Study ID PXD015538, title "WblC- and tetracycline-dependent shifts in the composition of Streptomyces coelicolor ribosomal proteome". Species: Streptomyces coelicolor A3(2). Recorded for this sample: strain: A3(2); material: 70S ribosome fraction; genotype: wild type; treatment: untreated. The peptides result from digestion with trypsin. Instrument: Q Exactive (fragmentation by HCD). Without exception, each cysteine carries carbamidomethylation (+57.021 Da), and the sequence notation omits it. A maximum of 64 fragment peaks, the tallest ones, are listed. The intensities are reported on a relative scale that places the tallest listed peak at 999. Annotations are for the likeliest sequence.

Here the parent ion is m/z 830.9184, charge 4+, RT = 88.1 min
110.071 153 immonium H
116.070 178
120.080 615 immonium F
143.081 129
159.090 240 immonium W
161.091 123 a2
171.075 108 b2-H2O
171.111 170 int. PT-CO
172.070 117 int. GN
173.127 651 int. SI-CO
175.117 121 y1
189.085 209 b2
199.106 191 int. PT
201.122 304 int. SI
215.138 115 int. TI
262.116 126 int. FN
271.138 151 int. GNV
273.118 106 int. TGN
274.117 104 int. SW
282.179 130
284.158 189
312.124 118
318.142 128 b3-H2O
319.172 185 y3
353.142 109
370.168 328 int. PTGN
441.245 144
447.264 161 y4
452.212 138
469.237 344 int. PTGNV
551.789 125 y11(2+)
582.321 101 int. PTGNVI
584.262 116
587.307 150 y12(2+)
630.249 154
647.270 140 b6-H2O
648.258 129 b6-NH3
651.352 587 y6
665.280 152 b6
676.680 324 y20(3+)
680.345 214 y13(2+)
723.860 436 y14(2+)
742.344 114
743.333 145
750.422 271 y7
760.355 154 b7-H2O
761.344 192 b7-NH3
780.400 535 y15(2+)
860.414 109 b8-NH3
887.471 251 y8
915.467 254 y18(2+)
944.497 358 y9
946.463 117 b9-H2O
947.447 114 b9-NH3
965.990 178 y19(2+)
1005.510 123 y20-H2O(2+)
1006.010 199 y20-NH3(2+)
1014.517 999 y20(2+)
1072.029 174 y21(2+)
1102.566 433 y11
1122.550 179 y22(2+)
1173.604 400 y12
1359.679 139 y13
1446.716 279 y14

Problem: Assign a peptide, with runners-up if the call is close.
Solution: STFNNTIVSITDPTGNVISWASAGHVGFKGSR
Estimated confidence: 99%

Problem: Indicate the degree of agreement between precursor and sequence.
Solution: m/z calculated: 830.9219. Resulting error: -4.2 ppm.

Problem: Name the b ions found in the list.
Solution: b2 and b6.

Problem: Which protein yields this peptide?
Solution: Small ribosomal subunit protein uS11 (rpsK, P72403), residues 30 to 61.

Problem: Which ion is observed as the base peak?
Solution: m/z 1014.517: y20(2+), the last 20 residues (PTGNVISWASAGHVGFKGSR), charge 2+.